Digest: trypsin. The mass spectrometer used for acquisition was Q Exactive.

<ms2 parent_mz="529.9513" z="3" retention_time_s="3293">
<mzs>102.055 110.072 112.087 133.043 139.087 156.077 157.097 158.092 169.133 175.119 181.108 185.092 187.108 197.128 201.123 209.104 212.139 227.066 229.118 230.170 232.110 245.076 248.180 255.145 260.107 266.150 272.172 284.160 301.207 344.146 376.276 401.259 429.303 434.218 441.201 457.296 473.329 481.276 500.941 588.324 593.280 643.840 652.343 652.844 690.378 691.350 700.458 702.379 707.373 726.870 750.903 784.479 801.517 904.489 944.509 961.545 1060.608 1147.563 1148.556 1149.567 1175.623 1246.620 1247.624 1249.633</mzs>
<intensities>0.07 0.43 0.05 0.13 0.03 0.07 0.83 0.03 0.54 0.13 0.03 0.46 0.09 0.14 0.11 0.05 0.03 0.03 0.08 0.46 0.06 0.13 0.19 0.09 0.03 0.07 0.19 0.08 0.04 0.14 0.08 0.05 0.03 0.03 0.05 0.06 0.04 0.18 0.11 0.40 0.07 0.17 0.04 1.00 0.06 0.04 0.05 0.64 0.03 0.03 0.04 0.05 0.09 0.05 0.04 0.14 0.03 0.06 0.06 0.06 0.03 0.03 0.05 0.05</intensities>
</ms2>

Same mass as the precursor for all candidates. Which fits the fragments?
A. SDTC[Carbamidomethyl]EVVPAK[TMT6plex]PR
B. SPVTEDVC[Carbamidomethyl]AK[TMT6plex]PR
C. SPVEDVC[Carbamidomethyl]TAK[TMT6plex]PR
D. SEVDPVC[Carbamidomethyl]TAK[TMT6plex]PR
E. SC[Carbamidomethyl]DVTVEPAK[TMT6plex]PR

Candidate C: SPVEDVC[Carbamidomethyl]TAK[TMT6plex]PR. Count the b and y ions that match: 5 for A, 9 for B, 13 for C, 10 for D and 5 for E.

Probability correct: 99%
Fragment annotation:
m/z 175.119: y1
m/z 272.172: y2
m/z 801.517: y5
m/z 401.259: y5^2
m/z 961.545: y6
m/z 481.276: y6^2
m/z 1060.608: y7
m/z 588.324: y8^2
m/z 652.844: y9^2
m/z 702.379: y10^2
m/z 750.903: y11^2
m/z 500.941: y11^3
m/z 185.092: b2
m/z 284.160: b3
m/z 158.092: y1-17
m/z 255.145: y2-17
m/z 944.509: y6-17
m/z 643.840: y9-18^2
m/z 266.150: b3-18
m/z 157.097: a2
m/z 169.133: internal PV-28
m/z 197.128: internal PV
m/z 201.123: internal VE-28
m/z 227.066: internal ED-18
m/z 229.118: internal VE
m/z 232.110: internal VC[Carbamidomethyl]-28
m/z 245.076: internal ED
m/z 260.107: internal VC[Carbamidomethyl]
m/z 344.146: internal VED
m/z 429.303: internal AK[TMT6plex]
m/z 441.201: internal PVED
m/z 690.378: internal C[Carbamidomethyl]TAK[TMT6plex]
m/z 102.055: imm(E)
m/z 112.087: imm(R-17)
m/z 133.043: imm(C(cam))
m/z 230.170: cleaved tag